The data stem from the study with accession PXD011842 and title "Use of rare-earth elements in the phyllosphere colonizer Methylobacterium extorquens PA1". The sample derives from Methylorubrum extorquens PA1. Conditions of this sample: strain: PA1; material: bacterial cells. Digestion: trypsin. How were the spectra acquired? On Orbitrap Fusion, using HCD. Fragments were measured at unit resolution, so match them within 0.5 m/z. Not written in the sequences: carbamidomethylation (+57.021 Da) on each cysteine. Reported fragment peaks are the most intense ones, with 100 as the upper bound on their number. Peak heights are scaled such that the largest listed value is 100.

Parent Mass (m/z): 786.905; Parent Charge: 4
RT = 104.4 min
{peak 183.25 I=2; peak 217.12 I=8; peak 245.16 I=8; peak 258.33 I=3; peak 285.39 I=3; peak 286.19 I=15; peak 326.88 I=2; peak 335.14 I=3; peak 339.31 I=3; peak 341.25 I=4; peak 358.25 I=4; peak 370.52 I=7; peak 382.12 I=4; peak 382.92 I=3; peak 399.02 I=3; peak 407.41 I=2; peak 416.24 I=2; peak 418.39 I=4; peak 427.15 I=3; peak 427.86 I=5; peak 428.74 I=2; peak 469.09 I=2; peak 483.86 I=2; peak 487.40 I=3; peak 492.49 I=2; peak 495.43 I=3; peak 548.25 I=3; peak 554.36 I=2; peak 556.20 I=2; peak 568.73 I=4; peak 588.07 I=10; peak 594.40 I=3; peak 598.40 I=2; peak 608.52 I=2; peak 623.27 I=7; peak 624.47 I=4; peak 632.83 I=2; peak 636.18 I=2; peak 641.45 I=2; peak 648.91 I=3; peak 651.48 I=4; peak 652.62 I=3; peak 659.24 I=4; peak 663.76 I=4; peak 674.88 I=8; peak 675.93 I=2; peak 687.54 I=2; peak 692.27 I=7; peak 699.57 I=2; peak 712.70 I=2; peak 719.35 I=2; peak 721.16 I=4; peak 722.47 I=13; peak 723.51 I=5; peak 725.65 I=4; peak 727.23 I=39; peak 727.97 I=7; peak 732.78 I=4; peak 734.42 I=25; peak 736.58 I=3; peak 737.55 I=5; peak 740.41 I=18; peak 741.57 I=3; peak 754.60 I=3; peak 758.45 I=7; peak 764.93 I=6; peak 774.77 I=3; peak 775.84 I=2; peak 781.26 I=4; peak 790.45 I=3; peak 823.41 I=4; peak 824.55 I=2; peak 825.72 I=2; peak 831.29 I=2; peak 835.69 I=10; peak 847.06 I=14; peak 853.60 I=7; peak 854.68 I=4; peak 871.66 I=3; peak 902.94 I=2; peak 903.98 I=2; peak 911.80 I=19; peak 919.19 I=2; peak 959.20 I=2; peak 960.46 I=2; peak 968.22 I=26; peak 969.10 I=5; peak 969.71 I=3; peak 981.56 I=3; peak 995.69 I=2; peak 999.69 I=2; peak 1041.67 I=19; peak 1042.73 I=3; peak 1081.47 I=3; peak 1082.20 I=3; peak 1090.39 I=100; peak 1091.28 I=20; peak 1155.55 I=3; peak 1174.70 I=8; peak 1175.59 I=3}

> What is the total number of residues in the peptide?
29 residues.

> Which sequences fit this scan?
{"QLVSVAAALIPFLENDDANRALMGSNMQR": "99%"}

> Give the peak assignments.
y19++ 1090.39, b14++ or y19+++ 727.23, y17++ 968.22, y16++ 911.80, y18++ 1041.67, b8 740.41, y2-NH3 286.19, y15++ 847.06, b8-H2O 722.47, y6 692.27, b9 853.60, b8-H2O isotope 723.51, b9 isotope 854.68, b3 341.25, y7 823.41, y4 548.25, b8 isotope 741.57, b6 598.40, y7 isotope 824.55

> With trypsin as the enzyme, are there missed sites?
Yes, 1; the enzyme did not cut after R20.

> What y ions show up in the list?
y4, y6, y7, y15, y16, y17, y18 and y19.